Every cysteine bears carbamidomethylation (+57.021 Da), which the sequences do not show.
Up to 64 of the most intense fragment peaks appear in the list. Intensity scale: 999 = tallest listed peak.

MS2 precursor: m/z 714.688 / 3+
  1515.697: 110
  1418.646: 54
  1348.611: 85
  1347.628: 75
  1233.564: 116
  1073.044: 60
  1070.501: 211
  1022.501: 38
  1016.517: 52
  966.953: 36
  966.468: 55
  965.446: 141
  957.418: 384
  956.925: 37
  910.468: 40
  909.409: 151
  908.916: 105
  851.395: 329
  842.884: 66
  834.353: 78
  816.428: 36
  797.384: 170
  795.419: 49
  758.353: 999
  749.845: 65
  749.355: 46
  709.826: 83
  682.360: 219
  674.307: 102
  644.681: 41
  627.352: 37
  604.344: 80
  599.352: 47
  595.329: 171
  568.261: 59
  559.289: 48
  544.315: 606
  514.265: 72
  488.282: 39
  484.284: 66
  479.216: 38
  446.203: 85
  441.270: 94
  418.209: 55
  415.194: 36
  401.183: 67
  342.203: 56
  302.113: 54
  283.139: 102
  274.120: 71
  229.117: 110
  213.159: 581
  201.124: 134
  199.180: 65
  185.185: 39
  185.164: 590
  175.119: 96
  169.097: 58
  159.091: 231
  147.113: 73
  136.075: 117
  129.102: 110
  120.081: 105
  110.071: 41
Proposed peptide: VLIDWPANYLCDSPSHVR (99%)
Mods: only the fixed ones
Theoretical neutral mass: 2141.0364 Da
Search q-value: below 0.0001
Source protein: Toll-like receptor 2 (TLR2, O60603)
Position in protein: 554-571
Neutral mass: 2141.042 Da
Order not fixed by the main ion series: V1-L2, I3-D4, P14-V17
Fragment matches:
  1515.697: 110 (y13)
  1418.646: 54 (y12)
  1348.611: 85 (unassigned)
  1347.628: 75 (unassigned)
  1233.564: 116 (y10)
  1073.044: 60 (unassigned)
  1070.501: 211 (y9)
  1022.501: 38 (unassigned)
  1016.517: 52 (unassigned)
  966.953: 36 (unassigned)
  966.468: 55 (unassigned)
  965.446: 141 (y16++)
  957.418: 384 (y8)
  956.925: 37 (y16-NH3++)
  910.468: 40 (unassigned)
  909.409: 151 (unassigned)
  908.916: 105 (unassigned)
  851.395: 329 (y14++)
  842.884: 66 (y14-NH3++)
  834.353: 78 (unassigned)
  816.428: 36 (unassigned)
  797.384: 170 (y7)
  795.419: 49 (unassigned)
  758.353: 999 (y13++)
  749.845: 65 (y13-NH3++)
  749.355: 46 (y13-H2O++)
  709.826: 83 (y12++)
  682.360: 219 (y6)
  674.307: 102 (y11++)
  644.681: 41 (unassigned)
  627.352: 37 (b5)
  604.344: 80 (unassigned)
  599.352: 47 (a5)
  595.329: 171 (y5)
  568.261: 59 (unassigned)
  559.289: 48 (internal-PANYL)
  544.315: 606 (unassigned)
  514.265: 72 (unassigned)
  488.282: 39 (unassigned)
  484.284: 66 (unassigned)
  479.216: 38 (y8++)
  446.203: 85 (internal-PANY)
  441.270: 94 (b4)
  418.209: 55 (unassigned)
  415.194: 36 (internal-IDW)
  401.183: 67 (unassigned)
  342.203: 56 (internal-LID)
  302.113: 54 (internal-DW)
  283.139: 102 (internal-PAN)
  274.120: 71 (internal-LC)
  229.117: 110 (internal-ID)
  213.159: 581 (b2)
  201.124: 134 (internal-ID-CO)
  199.180: 65 (unassigned)
  185.185: 39 (unassigned)
  185.164: 590 (a2)
  175.119: 96 (y1)
  169.097: 58 (internal-PA)
  159.091: 231 (immonium W)
  147.113: 73 (unassigned)
  136.075: 117 (immonium Y)
  129.102: 110 (unassigned)
  120.081: 105 (unassigned)
  110.071: 41 (immonium H)

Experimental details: The analysed material came from Homo sapiens. Conditions of this sample: material: colon biopsy tissue; clinical group: severe ulcerative colitis; treatment: none (no infliximab history). Cleavage enzyme: trypsin. Fragmentation was carried out by HCD, with Orbitrap Exploris 480 as the instrument.